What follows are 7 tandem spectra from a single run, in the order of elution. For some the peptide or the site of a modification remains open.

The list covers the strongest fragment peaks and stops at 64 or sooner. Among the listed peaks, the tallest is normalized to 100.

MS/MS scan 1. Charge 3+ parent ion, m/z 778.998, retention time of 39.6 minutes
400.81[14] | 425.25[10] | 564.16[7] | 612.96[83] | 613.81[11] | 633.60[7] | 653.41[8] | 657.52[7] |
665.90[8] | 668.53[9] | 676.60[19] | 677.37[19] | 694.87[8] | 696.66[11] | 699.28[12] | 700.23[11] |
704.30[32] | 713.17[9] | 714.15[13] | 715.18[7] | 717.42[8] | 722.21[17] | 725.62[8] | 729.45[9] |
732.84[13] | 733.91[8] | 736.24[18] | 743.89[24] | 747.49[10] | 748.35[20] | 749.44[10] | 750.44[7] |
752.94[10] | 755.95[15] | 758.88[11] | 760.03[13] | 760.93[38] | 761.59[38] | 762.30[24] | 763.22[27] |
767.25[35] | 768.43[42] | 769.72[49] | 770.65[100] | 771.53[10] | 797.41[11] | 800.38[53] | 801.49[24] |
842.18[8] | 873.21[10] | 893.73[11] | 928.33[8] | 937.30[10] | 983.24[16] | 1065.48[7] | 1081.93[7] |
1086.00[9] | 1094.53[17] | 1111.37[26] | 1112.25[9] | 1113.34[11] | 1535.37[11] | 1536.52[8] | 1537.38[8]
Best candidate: SEM[Oxidation]C[Carbamidomethyl]ENSEQPQAQPETPTQK (90%)
Molecular formula: C92H147N27O40S2 | Share of listed intensity explained: 35% | Cleavages seen: 7 of 19 | Source protein: Reticulon-3 (Rtn3, Q9ES97) | Protein positions: 509-528 | Stretches of unproven order: S1-E5, S7-E8, Q11-A12, P14-K20
Peak assignments: 400.81 y7 2+, 564.16 y10 2+, 612.96 y11 2+, 653.41 b5, 704.30 b12 2+, 767.25 b6, 768.43 b13 2+, 800.38 y7, 801.49 y7 M+1, 842.18 y15 2+, 928.33 y8, 983.24 b8, 1086.00 b19-H2O 2+, 1111.37 b9, 1112.25 b9 M+1, 1535.37 b13, 1536.52 b13 M+1

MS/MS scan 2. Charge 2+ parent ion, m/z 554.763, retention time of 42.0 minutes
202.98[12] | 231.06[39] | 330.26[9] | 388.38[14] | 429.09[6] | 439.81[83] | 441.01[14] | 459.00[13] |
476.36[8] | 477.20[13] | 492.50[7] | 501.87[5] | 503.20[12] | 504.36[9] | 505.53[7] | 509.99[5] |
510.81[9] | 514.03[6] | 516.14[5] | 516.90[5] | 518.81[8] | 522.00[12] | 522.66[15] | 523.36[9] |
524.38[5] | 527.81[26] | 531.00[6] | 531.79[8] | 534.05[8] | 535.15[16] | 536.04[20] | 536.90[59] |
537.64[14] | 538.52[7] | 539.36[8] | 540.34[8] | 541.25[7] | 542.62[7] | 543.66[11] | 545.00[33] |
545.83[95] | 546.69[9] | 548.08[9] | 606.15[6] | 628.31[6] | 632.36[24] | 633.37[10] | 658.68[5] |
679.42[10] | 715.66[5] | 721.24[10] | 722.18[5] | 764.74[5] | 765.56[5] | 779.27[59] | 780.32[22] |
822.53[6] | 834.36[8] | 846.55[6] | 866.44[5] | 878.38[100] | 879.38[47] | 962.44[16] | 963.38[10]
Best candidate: TEVM[Oxidation]EDLQK (99%)
Molecular formula: C45H77N11O19S | Share of listed intensity explained: 56% | Cleavages seen: 7 of 8 | Source protein: Serine/threonine-protein kinase SIK3 (Sik3, Q6P4S6) | Protein positions: 477-485 | Stretches of unproven order: T1-E2
Peak assignments: 202.98 a2, 231.06 b2, 330.26 b3, 388.38 y3, 439.81 y7 2+, 477.20 b4, 503.20 y4, 545.83 precursor-H2O 2+, 606.15 b5, 632.36 y5, 633.37 y5 M+1, 721.24 b6, 722.18 b6 M+1, 779.27 y6, 780.32 y6 M+1, 834.36 b7, 878.38 y7, 879.38 y7 M+1, 962.44 b8, 963.38 b8 M+1

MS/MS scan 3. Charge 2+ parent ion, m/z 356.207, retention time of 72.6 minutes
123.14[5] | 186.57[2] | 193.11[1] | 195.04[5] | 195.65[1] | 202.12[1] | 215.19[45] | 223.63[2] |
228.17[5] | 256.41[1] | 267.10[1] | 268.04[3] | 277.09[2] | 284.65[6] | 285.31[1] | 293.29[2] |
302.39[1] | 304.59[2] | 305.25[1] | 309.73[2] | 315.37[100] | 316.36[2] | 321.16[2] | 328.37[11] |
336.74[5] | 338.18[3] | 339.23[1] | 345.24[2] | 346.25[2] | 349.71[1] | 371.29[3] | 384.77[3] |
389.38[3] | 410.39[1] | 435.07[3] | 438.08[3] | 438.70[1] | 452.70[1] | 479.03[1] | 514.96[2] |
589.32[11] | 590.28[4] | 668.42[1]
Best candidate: no confident match

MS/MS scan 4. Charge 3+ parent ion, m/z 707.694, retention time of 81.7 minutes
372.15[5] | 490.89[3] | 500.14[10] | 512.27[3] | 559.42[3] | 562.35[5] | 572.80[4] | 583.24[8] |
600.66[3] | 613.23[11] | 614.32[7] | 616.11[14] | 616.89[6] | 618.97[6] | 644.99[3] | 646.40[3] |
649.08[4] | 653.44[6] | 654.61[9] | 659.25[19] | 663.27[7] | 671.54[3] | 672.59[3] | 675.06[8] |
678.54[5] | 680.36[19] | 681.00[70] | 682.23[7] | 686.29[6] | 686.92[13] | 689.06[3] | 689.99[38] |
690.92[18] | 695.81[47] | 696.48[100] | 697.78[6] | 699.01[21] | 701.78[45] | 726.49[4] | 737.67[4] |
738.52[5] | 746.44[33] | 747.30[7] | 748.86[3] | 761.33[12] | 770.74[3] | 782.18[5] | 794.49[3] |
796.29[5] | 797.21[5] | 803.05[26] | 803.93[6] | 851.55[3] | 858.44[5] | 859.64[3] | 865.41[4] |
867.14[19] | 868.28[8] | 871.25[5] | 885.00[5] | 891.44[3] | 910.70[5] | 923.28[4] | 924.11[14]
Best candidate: QM[Oxidation]LQLLM[Oxidation]NHLANVANNHK (99%)
Molecular formula: C89H149N29O27S2 | Share of listed intensity explained: 29% | Cleavages seen: 5 of 17 | Source protein: Rho GTPase-activating protein 26 (Arhgap26, Q6ZQ82) | Protein positions: 502-519 | Stretches of unproven order: Q1-Q4, M7-V13, N15-K18
Peak assignments: 500.14 b4-NH3, 512.27 y4, 583.24 y5, 613.23 b5-NH3, 616.11 y11 2+ or y16 3+, 689.99 y12 2+, 701.78 precursor-H2O 3+, 746.44 y13 2+, 761.33 b13-NH3 2+ or b13-H2O 2+, 803.05 y14 2+, 867.14 y15 2+ or y8

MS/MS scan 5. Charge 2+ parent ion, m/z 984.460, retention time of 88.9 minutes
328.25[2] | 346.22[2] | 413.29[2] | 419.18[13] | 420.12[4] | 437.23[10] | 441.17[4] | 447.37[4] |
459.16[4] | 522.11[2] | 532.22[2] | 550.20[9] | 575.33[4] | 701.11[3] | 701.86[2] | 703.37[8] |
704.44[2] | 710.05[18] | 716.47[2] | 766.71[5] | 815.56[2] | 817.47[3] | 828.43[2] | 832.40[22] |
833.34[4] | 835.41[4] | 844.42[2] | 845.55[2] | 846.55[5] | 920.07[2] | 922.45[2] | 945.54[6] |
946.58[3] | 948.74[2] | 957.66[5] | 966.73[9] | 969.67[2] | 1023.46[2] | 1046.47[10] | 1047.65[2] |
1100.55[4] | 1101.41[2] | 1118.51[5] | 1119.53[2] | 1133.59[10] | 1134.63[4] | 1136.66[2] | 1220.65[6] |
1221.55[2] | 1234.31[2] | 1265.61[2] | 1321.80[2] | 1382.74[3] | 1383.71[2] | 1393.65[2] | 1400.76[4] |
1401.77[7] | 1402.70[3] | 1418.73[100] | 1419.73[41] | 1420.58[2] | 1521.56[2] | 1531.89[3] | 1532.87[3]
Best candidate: EFC[Carbamidomethyl]IPTSSTIEQQNSAR (99%)
Molecular formula: C81H130N24O31S | Share of listed intensity explained: 81% | Cleavages seen: 12 of 16 | Stretches of unproven order: P5-T6, N14-R17
Peak assignments: 419.18 b3-H2O, 437.23 b3, 447.37 y4, 532.22 b4-H2O, 550.20 b4, 575.33 y5, 703.37 y6, 704.44 y6 M+1, 710.05 y13 2+, 817.47 b7-H2O, 832.40 y7, 833.34 y7 M+1, 835.41 b7, 846.55 y15 2+, 920.07 y16 2+, 922.45 b8, 945.54 y8, 946.58 y8 M+1, 1023.46 b9, 1046.47 y9, 1047.65 y9 M+1, 1118.51 b10-H2O, 1133.59 y10, 1134.63 y10 M+1, 1136.66 b10, 1220.65 y11, 1221.55 y11 M+1, 1265.61 b11, 1393.65 b12, 1400.76 y13-H2O, 1401.77 y13-NH3, 1402.70 y13-NH3 M+1, 1418.73 y13, 1419.73 y13 M+1, 1531.89 y14, 1532.87 y14 M+1

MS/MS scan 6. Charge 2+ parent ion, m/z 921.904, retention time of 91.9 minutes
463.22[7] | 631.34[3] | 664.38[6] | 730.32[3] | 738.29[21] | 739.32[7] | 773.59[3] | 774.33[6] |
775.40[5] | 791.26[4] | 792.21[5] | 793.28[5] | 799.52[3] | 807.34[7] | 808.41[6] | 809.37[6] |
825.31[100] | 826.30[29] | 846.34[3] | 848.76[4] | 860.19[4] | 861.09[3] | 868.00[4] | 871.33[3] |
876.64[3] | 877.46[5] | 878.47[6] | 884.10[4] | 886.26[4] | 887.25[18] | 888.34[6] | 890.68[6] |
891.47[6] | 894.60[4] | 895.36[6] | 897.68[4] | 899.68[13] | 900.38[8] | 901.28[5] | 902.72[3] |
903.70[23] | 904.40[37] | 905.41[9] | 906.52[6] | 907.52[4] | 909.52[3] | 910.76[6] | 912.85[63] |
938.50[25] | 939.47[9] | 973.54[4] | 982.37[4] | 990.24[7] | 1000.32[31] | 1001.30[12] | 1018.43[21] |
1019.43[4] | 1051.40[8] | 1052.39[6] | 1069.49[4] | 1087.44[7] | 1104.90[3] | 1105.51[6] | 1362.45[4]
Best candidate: not identified

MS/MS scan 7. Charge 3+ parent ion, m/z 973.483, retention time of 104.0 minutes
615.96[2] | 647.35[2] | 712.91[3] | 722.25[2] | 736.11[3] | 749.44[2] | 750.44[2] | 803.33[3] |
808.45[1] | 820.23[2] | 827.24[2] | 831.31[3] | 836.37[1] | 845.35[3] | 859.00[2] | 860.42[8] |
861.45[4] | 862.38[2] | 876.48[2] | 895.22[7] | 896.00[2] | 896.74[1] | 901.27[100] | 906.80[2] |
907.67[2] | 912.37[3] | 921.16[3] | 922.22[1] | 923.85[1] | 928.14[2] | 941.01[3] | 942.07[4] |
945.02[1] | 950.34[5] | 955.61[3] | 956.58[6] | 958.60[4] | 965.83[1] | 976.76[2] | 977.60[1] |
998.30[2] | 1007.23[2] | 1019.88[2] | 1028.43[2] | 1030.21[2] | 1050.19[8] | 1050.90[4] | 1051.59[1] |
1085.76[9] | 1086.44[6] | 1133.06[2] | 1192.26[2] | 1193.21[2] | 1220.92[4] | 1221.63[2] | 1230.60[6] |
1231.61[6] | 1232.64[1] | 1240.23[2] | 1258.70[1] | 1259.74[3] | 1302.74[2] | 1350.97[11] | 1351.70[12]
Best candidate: unknown

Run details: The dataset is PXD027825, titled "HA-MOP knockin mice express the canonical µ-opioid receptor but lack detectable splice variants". Taxon: Mus musculus. HA-tagged mu-opioid receptor (HA-MOP) knock-in mice were used to immunoisolate the receptor from brain, to map agonist-induced phosphorylation and to look for peptides of proposed C-terminal splice variants. Mice received saline, morphine, fentanyl or etonitazene, and the HA-MOP gel band of each brain immunoprecipitate was analysed by repeated nanoLC-MS/MS injections. Sample details: material: brain HA immunoprecipitate, HA-MOP gel band; genotype: HA-MOP knock-in (HA-tagged Oprm1); treatment: etonitazene; dose: 30 µg/kg i.p; time: 30 min; extract: anti-HA immunoprecipitation, in-gel tryptic digest. Digestion protease: trypsin. The instrument was LTQ Orbitrap Velos, and the fragmentation method was CID. MS2 resolution: low (0.5 m/z tolerance).